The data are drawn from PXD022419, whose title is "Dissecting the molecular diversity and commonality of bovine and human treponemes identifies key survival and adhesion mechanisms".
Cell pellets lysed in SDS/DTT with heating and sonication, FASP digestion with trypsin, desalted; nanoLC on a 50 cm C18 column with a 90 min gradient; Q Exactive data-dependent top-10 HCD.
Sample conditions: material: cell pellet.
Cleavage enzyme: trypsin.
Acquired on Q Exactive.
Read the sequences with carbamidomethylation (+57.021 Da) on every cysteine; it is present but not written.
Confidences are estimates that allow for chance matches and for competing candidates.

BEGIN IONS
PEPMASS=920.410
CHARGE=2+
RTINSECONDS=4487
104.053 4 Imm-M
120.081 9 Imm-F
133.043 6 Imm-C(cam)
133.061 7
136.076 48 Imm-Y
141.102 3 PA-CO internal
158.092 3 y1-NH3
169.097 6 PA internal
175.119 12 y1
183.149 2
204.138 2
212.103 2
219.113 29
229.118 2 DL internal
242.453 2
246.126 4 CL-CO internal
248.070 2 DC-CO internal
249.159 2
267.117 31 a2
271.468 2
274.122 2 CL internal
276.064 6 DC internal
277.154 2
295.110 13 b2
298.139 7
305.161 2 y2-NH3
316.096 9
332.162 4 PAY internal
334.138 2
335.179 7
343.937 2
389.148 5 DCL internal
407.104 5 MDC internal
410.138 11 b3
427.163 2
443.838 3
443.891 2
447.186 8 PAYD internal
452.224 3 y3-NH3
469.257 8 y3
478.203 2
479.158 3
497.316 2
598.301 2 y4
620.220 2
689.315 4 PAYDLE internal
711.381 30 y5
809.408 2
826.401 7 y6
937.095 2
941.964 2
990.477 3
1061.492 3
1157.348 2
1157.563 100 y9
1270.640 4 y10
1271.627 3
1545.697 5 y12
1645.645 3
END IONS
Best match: YMDCLPAYDLEFFR, secure, 99%
Molecular formula: C85H118N18O24S2
Monoisotopic mass: 1838.8008 Da
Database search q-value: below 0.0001
Observed mass: 1838.805 Da